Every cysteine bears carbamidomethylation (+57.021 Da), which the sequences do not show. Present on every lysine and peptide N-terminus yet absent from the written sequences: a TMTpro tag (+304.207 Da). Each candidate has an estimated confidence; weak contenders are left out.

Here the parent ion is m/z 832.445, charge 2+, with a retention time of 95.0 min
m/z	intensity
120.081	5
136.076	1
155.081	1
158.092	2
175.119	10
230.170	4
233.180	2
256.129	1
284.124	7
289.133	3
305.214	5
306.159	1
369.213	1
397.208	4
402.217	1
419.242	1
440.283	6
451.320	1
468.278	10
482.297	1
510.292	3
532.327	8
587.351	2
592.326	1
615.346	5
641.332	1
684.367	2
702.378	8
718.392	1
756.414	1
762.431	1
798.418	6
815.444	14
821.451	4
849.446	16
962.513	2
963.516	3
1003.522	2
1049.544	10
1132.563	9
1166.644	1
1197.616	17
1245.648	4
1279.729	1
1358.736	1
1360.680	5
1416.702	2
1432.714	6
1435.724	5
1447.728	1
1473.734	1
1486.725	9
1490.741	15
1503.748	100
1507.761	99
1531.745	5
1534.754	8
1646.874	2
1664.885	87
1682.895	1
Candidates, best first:
1. YFSFPGELLMR	very strong, 99%
PTMs: only the fixed ones
Elemental formula: C73[13C]7H119N15[15N]2O19S
Share of listed intensity explained: 29%
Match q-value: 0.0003
Interpreted peaks: 120.081 immonium F, 136.076 immonium Y, 158.092 y1-17, 175.119 y1, 284.124 int. PGE, 289.133 y2-17, 305.214 tag ion, 306.159 y2, 397.208 int. PGEL, 402.217 y3-17, 419.242 y3, 440.283 a1, 468.278 b1, 510.292 int. PGELL, 532.327 y4, 587.351 a2, 615.346 b2, 641.332 int. PGELLM, 684.367 b3-18, 702.378 b3, 718.392 y6, 798.418 y7-17, 815.444 y7, 821.451 a4, 849.446 b4, 962.513 y8, 1003.522 b6, 1049.544 y9, 1132.563 b7, 1245.648 b8, 1358.736 b9

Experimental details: The sample was taken from Rattus norvegicus. Peptides were generated by digestion with trypsin. Recorded on Q Exactive HF.